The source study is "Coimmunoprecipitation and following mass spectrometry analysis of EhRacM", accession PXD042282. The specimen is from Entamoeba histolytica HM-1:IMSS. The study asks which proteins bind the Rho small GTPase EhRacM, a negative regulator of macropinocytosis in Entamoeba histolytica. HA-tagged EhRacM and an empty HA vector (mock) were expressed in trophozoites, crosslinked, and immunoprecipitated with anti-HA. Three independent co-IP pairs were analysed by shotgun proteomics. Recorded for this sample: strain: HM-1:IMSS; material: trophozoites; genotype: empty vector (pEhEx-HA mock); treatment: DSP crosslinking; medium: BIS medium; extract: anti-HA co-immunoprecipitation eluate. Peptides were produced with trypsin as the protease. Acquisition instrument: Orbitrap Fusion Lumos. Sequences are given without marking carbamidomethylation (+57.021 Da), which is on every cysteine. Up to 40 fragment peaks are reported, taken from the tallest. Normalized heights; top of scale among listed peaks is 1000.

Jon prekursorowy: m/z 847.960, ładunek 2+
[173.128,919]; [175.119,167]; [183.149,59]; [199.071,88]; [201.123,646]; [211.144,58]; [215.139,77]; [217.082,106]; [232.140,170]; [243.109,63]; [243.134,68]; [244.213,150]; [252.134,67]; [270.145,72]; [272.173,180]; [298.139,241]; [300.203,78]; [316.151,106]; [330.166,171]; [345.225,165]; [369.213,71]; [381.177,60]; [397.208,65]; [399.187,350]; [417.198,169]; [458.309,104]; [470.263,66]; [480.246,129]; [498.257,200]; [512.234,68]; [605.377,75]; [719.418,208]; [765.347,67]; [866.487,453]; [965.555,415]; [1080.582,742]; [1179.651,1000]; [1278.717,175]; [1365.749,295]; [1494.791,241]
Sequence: TVESVVDVFNFILGR (firm)
Modifications: none
Monoisotopic mass: 1693.9039 Da
Intensity explained: 84%
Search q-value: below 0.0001
Organism: Entamoeba histolytica
What each peak is: 173.128 a2, 175.119 y1, 199.071 ES-H2O internal, 201.123 b2, 217.082 ES internal, 232.140 y2, 298.139 VES-H2O internal, 316.151 VES internal, 330.166 b3, 345.225 y3, 399.187 b4-H2O, 417.198 b4, 458.309 y4, 498.257 b5-H2O, 605.377 y5, 719.418 y6, 866.487 y7, 965.555 y8, 1080.582 y9, 1179.651 y10, 1278.717 y11, 1365.749 y12, 1494.791 y13